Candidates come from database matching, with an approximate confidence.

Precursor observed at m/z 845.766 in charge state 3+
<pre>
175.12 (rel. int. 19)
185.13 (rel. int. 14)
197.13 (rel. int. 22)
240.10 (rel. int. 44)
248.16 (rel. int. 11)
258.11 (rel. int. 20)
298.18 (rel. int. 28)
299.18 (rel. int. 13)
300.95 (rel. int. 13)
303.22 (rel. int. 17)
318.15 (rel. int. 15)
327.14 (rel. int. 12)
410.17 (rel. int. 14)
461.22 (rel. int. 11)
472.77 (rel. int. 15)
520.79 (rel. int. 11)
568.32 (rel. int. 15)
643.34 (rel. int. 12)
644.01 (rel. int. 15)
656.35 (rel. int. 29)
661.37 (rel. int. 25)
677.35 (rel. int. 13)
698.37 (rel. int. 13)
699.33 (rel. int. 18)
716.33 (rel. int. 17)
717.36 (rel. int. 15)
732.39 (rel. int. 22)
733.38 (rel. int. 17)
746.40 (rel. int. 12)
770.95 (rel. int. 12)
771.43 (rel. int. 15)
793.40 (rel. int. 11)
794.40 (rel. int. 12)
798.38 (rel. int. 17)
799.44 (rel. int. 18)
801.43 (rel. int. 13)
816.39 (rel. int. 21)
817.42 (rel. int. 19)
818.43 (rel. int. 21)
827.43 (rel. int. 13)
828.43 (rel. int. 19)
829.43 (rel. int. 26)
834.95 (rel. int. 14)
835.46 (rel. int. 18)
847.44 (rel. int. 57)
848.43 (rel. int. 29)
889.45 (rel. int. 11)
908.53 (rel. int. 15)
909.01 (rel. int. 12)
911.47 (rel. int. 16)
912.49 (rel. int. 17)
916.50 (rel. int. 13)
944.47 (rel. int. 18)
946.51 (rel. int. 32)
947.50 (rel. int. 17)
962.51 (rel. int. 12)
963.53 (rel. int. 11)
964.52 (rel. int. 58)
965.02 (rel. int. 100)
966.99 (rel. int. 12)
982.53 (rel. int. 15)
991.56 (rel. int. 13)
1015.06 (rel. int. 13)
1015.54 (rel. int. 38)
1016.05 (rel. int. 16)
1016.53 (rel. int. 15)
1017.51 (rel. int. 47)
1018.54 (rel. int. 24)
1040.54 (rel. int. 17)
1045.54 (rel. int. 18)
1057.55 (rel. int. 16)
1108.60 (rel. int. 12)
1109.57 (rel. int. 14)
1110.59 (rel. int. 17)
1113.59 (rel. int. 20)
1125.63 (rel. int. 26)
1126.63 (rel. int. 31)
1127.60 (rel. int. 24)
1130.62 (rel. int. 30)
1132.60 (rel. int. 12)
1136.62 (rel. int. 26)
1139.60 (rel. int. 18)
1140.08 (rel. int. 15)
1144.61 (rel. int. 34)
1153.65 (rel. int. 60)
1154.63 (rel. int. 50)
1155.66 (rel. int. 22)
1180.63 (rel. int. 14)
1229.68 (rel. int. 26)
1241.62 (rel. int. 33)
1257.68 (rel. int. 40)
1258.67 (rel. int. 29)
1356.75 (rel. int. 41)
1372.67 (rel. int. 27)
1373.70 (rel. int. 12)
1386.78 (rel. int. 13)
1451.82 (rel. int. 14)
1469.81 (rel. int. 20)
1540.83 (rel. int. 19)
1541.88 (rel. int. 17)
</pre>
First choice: EQSTC(cam)NFQAIVISLKEEFYTK (prob. 90%)
Modifications: carbamidomethylation on C5
Formula: C113H175N27O37S
Calculated monoisotopic mass: 2534.2363 Da
Share of listed intensity explained: 15%
Bonds covered: 10 of 20
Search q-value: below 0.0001
Neutral mass: 2534.276 Da
Peaks accounted for: 240.10: b2-H2O; 248.16: y2; 327.14: b3-H2O; 770.95: y13²⁺; 834.95: y14²⁺; 944.47: y7; 1040.54: y8-NH3; 1045.54: y17²⁺; 1057.55: y8; 1144.61: y9; 1257.68: y10; 1356.75: y11; 1451.82: y12-H2O; 1469.81: y12

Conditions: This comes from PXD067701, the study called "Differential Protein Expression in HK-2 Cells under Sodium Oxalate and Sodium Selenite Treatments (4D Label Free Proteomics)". Sampled organism(s): Homo sapiens. Sample conditions: strain: HK-2; material: cells. Digestion of the proteins employed trypsin. Spectra were recorded on Q Exactive using HCD fragmentation.